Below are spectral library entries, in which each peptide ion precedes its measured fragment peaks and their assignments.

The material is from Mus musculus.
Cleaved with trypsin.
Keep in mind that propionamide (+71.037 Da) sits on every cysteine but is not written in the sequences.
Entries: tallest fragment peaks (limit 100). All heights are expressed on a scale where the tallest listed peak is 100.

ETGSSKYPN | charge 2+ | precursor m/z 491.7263
> 70.0656 68 = Imm-P
> 74.0603 5 = Imm-T
> 84.0447 8 = Imm-E-H2O
> 84.0811 11 = Imm-K-NH3
> 86.0966 11
> 99.1986 5
> 102.0550 10 = a1
> 104.0527 10
> 117.0659 14
> 129.1022 41
> 133.0608 14 = y1
> 136.0755 17 = Imm-Y
> 140.0704 29
> 145.0608 9
> 157.0614 6
> 158.0804 13
> 169.0615 7
> 174.0586 13
> 175.1189 21
> 185.0914 46
> 191.3175 5
> 195.0759 22
> 198.1235 7
> 203.0841 6
> 203.1018 27 = a2
> 209.1013 9
> 209.1226 8
> 213.0869 49 = b2-H2O
> 216.1340 18
> 224.1006 7
> 230.1131 100 = y2
> 231.0978 9 = b2
> 258.0894 13
> 279.0814 30
> 289.4941 5
> 303.3111 6
> 313.6850 9
> 342.1797 7
> 343.2321 6
> 348.1942 21
> 357.1375 7 = b4-H2O
> 359.1659 7
> 360.1857 8 = internal GSSK
> 362.7413 5
> 393.1736 17 = y3
> 394.1878 7
> 401.2137 23
> 402.2220 6
> 442.2260 19
> 466.2265 8 = internal SSKY
> 495.2564 6
> 505.2389 14
> 521.2700 7 = y4
> 523.2488 30
> 608.2997 16 = y5
> 626.3593 15
> 695.3463 7 = y6
> 707.3277 7
> 707.9566 6
> 716.2970 6
> 717.3158 15
> 735.3228 15 = b7-H2O
Probability: 99%

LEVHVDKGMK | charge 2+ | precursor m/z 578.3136
> 84.0811 14 = Imm-K-NH3
> 86.0968 16 = Imm-L/I
> 103.0215 7
> 104.0164 18
> 106.0323 6
> 110.0713 9 = Imm-H
> 129.1022 22 = y1-H2O
> 130.0862 6 = y1-NH3
> 134.9934 18
> 135.0473 8
> 136.0757 12
> 147.1125 11 = y1
> 157.0310 5
> 158.0632 14
> 160.0588 9
> 171.0479 6
> 174.0586 6
> 175.1194 6
> 176.0734 72
> 178.0687 22
> 189.0578 13
> 192.0685 70
> 194.0648 19
> 209.4272 8
> 215.1385 13 = a2
> 224.0402 39
> 237.1348 9
> 243.1324 32 = b2
> 260.0943 7
> 276.0704 5
> 279.0824 8
> 279.9722 6
> 281.0764 6
> 289.1589 8
> 292.0662 45
> 293.0501 13
> 335.1749 9 = y3
> 339.9794 7
> 355.0678 9
> 364.6481 5
> 367.1168 21
> 381.0251 5
> 383.1292 46
> 385.1271 100
> 396.0935 7
> 407.7139 11 = y7(2+)
> 421.1670 6
> 457.2462 13 = y8(2+)
> 463.2669 10 = y4
> 487.6813 5
> 521.7680 5 = y9(2+)
> 545.1932 6
> 677.3636 14 = y6
> 814.4228 10 = y7
> 913.4821 9 = y8
Probability: 99%

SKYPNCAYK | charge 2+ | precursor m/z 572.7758
> 84.0812 13 = Imm-K-NH3
> 109.7559 1
> 129.1021 100 = y1-H2O
> 130.0858 3 = y1-NH3
> 136.0755 11 = Imm-Y
> 139.0860 2
> 147.0591 1
> 147.1128 7 = y1
> 171.1128 3
> 172.7883 1
> 175.1173 2
> 181.0966 2
> 198.1230 8 = b2-H2O
> 199.1068 4 = b2-NH3
> 208.7664 3
> 212.1026 2 = internal PN
> 216.1338 47 = b2
> 233.1271 2
> 247.1441 5
> 255.1444 4
> 267.1459 2
> 272.1686 1
> 274.1532 2
> 279.0814 2
> 289.0937 2 = internal NC
> 291.1303 2
> 292.1656 2 = y2-H2O
> 293.4413 1
> 310.1746 4 = y2
> 320.1598 11
> 335.1346 2
> 344.1603 3
> 351.2006 2 = a3
> 352.1608 6
> 358.1530 2
> 361.1861 14 = b3-H2O
> 379.1969 25 = b3
> 381.2098 2 = y3
> 383.6812 4 = y6(2+)
> 386.1491 5 = internal PNC
> 409.1527 1 = internal CAY
> 425.2232 1
> 457.1886 6 = internal PNCA
> 465.2108 2 = y7(2+)
> 468.8215 1
> 498.2017 1
> 515.2197 3
> 529.2595 2 = y8(2+)
> 537.2308 1
> 540.1691 1
> 555.2585 6 = y4
> 592.2506 3
> 603.2203 1
> 620.2465 6 = internal PNCAY
> 621.3476 1
> 669.2982 4 = y5
> 748.3351 2
> 749.3251 2 = y6-NH3
> 766.3532 53 = y6
> 783.3058 3
> 911.4005 2
> 929.2133 2
> 929.4153 30 = y7
Probability: 99%

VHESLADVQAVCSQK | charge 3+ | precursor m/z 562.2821
> 166.0609 3
> 169.0978 2
> 171.1132 2 = internal AV
> 172.1065 2 = internal QA-CO
> 187.0713 4 = internal AD
> 187.1073 9 = internal DV-CO
> 200.1033 2 = internal QA
> 209.4691 2
> 209.4883 2
> 215.1031 4 = internal DV
> 216.0981 3 = internal SQ
> 220.1095 4
> 227.8554 1
> 228.1344 7 = internal VQ
> 237.1341 18 = b2
> 240.1342 4
> 257.1606 2 = y2-H2O
> 258.1450 6 = y2-NH3
> 266.6472 2
> 267.1087 3 = internal HE
> 269.6532 2
> 274.1214 3 = internal VC
> 275.1712 6 = y2
> 282.1444 3
> 303.3152 3
> 305.1711 4
> 309.1520 1
> 318.1624 6 = y5(2+)
> 327.1655 3
> 345.1607 3 = internal AVC
> 351.1661 2
> 362.2025 20 = y3
> 362.6828 2
> 366.1761 12 = b3
> 367.1749 1
> 376.6817 10 = b7(2+)
> 390.1450 4 = internal CSQ
> 402.1113 1
> 403.2102 2
> 403.7189 2
> 408.7048 15 = y7-H2O(2+)
> 412.2210 3
> 412.4341 1
> 414.1912 3
> 417.7094 2 = y7(2+)
> 425.7254 2
> 426.2177 4 = b8(2+)
> 426.7190 4 = b8(2+) isotope
> 431.2160 2
> 453.2100 6 = b4
> 467.2270 2 = internal HESL
> 490.2475 2 = b9(2+)
> 501.2100 2
> 516.2247 4
> 518.2413 2 = y4-H2O
> 519.2248 3 = y4-NH3
> 525.7598 2 = b10(2+)
> 532.2893 11
> 536.2485 47 = y4
> 538.3018 4
> 548.2834 9 = b5-H2O
> 566.2922 19 = b5
> 597.2845 2
> 635.3163 38 = y5
> 637.3272 19 = b6
> 653.2883 5
> 689.3271 3 = y6-NH3
> 691.8412 8
> 692.3334 6
> 706.3530 68 = y6
> 734.3494 4 = b7-H2O
> 752.3561 100 = b7
> 776.8882 3
> 816.3931 2
> 817.3875 25 = y7-NH3
> 818.3796 9
> 823.4178 3
> 833.4031 2
> 834.4099 22 = y7
> 851.4221 21 = b8
> 853.4523 2
> 933.4811 2 = y8
> 979.4921 3
> 1050.5081 5
> 1278.5840 2
Probability: 99%